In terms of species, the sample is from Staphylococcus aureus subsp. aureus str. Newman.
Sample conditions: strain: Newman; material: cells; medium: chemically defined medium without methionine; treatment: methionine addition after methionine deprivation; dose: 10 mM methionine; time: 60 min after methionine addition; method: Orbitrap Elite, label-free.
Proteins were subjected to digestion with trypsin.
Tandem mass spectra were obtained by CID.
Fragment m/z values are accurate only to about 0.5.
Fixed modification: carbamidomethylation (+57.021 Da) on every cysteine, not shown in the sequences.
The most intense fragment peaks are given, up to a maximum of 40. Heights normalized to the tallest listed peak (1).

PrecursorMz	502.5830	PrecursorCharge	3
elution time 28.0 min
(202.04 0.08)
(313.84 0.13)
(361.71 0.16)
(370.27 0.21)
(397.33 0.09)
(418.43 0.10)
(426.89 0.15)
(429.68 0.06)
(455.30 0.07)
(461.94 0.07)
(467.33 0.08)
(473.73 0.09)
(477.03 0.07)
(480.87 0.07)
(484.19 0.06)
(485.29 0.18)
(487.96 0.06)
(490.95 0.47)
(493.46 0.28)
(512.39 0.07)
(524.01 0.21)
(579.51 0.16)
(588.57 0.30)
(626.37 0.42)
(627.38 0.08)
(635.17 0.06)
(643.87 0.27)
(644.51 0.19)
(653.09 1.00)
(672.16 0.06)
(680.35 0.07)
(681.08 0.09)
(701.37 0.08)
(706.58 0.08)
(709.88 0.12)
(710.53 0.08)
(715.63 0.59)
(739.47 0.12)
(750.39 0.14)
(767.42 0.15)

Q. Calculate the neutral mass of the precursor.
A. First m/z − 1.00728, then × 3: 1504.727 Da.

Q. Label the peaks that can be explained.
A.
  397.33 y3 +IHK
  512.39 y4 +D
  626.37 y5 +N
  313.84 y5(2+)
  739.47 y6 +I
  370.27 y6(2+)
  426.89 y7(2+) +L
  455.30 y8(2+) +G
  524.01 y9(2+) +H
  588.57 y10(2+) +E
  653.09 y11(2+) +E
  709.88 y12(2+) +N
  473.73 y12(3+)
  202.04 b2 +SN
  767.42 b7
  680.35 b12(2+)
  579.51 y10-18(2+)
  643.87 y11-18(2+)
  750.39 b7-17
  627.38 y5 M+1

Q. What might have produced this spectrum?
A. SNEEHGLINDIHK
Confidence in the match: confident, 99%

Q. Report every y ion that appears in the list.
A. y3, y4, y5, y6, y7, y8, y9, y10, y11 and y12.

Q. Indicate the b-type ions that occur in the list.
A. b2, b7 and b12.

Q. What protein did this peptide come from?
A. DNA topoisomerase 4 subunit A (parC, P0C1U9), residues 763 to 775; number of other genes with the same peptide: 4.